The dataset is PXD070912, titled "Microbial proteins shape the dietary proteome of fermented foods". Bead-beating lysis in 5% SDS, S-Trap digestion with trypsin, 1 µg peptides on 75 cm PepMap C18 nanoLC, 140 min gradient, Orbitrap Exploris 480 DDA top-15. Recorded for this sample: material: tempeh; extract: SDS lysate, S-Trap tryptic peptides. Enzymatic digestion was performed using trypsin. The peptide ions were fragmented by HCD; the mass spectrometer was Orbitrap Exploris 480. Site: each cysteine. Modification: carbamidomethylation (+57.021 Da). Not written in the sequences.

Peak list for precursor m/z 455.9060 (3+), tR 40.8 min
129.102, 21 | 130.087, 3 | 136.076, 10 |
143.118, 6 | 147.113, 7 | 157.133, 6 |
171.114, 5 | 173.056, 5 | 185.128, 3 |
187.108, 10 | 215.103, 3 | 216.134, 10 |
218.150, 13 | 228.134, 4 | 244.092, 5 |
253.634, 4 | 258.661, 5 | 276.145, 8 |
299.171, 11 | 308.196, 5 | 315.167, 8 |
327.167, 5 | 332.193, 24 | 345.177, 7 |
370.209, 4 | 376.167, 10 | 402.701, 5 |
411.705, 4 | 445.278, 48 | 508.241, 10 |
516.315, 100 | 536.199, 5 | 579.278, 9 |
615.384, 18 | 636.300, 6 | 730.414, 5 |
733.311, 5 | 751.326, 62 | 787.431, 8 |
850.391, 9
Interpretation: SKEYAGDVALNAK (0.99)
PTMs: none | Elemental formula: C59H96N16O21 | Matched intensity: 95% | Cleavages seen: 11 of 12 | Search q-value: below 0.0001 | Neutral mass: 1364.696 Da | Residues the ladder does not order: S1-K2
Ions assigned: 147.113 -> y1, 218.150 -> y2, 332.193 -> y3, 445.278 -> y4, 516.315 -> y5, 258.661 -> y5 2+, 615.384 -> y6, 308.196 -> y6 2+, 730.414 -> y7, 787.431 -> y8, 216.134 -> b2, 345.177 -> b3, 508.241 -> b4, 579.278 -> b5, 636.300 -> b6, 751.326 -> b7, 376.167 -> b7 2+, 850.391 -> b8, 129.102 -> y1-H2O, 130.087 -> y1-NH3, 315.167 -> y3-NH3, 327.167 -> b3-H2O, 733.311 -> b7-H2O, 143.118 -> int. VA-CO, 157.133 -> int. AL-CO, 171.114 -> int. VA, 173.056 -> int. GD, 185.128 -> int. AL, 187.108 -> int. DV-CO, 215.103 -> int. DV, 228.134 -> int. LN, 244.092 -> int. AGD, 299.171 -> int. ALN, 370.209 -> int. ALNA, 136.076 -> Imm-Y